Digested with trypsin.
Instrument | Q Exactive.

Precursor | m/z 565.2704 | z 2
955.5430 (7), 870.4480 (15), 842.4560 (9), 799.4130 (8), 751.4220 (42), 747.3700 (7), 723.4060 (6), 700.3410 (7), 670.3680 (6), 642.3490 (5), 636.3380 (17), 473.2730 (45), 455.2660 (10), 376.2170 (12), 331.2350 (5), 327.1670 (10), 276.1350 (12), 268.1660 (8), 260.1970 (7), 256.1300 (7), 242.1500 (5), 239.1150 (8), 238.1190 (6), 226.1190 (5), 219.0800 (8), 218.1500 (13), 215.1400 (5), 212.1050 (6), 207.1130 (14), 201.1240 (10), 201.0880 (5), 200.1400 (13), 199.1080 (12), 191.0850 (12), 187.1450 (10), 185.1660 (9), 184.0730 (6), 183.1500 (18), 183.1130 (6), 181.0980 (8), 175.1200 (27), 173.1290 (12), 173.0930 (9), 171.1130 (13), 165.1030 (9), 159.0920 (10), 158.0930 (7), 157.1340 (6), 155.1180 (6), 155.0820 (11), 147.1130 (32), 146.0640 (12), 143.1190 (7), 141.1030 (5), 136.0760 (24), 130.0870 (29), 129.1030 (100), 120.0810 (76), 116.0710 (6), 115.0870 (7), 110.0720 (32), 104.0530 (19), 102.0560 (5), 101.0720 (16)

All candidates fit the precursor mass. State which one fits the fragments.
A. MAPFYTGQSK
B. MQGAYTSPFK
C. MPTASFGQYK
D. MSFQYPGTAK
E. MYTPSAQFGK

D - MSFQYPGTAK.

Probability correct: 0.99
Fragment assignments: 101.0720: Q immonium; 104.0530: M immonium; 120.0810: F immonium; 129.1030: y1-18; 130.0870: y1-17; 136.0760: Y immonium; 147.1130: y1; 191.0850: a2; 200.1400: y2-18; 201.1240: y2-17; 218.1500: y2; 219.0800: b2; 238.1190: internal-PGT-18; 256.1300: internal-PGT; 327.1670: internal-PGTA; 376.2170: y4; 455.2660: y5-18; 473.2730: y5; 636.3380: y6; 747.3700: y7-17